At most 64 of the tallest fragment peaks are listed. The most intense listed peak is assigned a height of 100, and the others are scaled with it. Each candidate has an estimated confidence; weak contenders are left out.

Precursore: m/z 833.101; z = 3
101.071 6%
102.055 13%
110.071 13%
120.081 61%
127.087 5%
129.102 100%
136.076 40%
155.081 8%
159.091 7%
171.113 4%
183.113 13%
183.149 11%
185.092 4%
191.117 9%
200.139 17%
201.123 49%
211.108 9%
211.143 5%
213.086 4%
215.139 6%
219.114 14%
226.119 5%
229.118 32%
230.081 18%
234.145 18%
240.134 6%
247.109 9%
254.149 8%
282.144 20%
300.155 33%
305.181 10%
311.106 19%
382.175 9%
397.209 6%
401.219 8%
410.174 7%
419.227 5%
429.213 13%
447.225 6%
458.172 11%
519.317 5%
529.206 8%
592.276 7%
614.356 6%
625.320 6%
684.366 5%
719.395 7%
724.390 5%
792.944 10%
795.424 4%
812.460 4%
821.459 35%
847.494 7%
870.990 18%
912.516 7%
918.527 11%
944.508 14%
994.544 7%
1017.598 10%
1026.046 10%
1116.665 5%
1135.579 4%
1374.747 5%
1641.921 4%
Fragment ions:
234.145  y2 +KS
305.181  y3 +A
519.317  y5 +TL
719.395  y7 +AE
847.494  y8 +K
918.527  y9 +A
1017.598  y10 +V
1116.665  y11 +V
1374.747  y13 +EE
792.944  y15²⁺ +PI
1641.921  y16 +G
821.459  y16²⁺
870.990  y17²⁺ +V
944.508  y18²⁺ +M[+15.9949]
1026.046  y19²⁺ +Y
229.118  b2 +EV
300.155  b3 +A
447.225  b4 +F
614.356  y12-H2O²⁺
812.460  y16-H2O²⁺
912.516  y18-CH4SO²⁺
211.108  b2-H2O
282.144  b3-H2O
429.213  b4-H2O
592.276  b5-H2O
102.055  a1
201.123  a2
419.227  a4
127.087  internal-GP-CO
155.081  internal-GP
171.113  internal-VA
183.149  internal-PI-CO
191.117  internal-AF-CO
200.139  internal-AK
211.143  internal-PI
215.139  internal-TL
219.114  internal-AF
247.109  internal-M[+15.9949]V
254.149  internal-VGP
311.106  internal-YM[+15.9949]
382.175  internal-AFY
397.209  internal-GPIE
410.174  internal-YM[+15.9949]V
458.172  internal-FYM[+15.9949]
120.081  immonium F
136.076  immonium Y
Leading candidate: EVAFYM[+15.9949]VGPIEEVVAKAETLAKS, probability 99%
Chemical formula: C113H181N25O36S
Matched intensity: 73%
Bond coverage: 16 of 22
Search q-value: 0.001
Taxon: Diaphorina citri
Observed mass: 2496.281 Da
Residues the ladder does not order: E1-V2, P9-I10, A17-E18, T19-L20, K22-S23

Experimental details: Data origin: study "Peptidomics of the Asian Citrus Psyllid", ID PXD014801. Species: Diaphorina citri. Digestion protocol: none (no protease). MS used: Orbitrap Fusion Lumos.